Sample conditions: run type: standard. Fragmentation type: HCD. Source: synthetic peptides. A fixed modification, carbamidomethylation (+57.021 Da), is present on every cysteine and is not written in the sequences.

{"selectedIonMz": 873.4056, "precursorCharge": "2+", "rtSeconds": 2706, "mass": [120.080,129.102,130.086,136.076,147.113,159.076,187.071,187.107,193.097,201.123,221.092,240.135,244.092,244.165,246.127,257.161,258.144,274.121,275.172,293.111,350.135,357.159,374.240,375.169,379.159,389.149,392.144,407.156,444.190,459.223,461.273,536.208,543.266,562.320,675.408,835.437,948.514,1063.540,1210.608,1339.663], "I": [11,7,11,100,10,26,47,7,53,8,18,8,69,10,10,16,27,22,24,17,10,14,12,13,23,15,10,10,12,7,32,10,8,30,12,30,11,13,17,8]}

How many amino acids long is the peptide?
Peptide length = 15 residues.

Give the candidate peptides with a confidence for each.
DAGYEFDICLTSVQK (prob. 99%)

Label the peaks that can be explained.
147.11 y1; 275.17 y2; 374.24 y3; 461.27 y4; 562.32 y5; 675.41 y6; 835.44 y7; 948.51 y8; 1063.54 y9; 1210.61 y10; 1339.66 y11; 187.07 b2; 244.09 b3; 407.16 b4; 536.21 b5; 129.10 y1-H2O; 130.09 y1-NH3; 257.16 y2-H2O; 258.14 y2-NH3; 389.15 b4-H2O; 159.08 a2; 379.16 a4; 187.11 int. SV; 193.10 int. GY-CO; 221.09 int. GY; 246.13 int. IC-CO; 274.12 int. IC; 293.11 int. YE; 350.14 int. GYE; 357.16 int. CLT-H2O; 375.17 int. CLT; 392.14 int. EFD; 120.08 imm. F; 136.08 imm. Y

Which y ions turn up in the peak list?
y1, y2, y3, y4, y5, y6, y7, y8, y9, y10 and y11.

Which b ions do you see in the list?
b2, b3, b4 and b5.

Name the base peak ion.
m/z 136.076 is imm. Y: the immonium ion of tyrosine.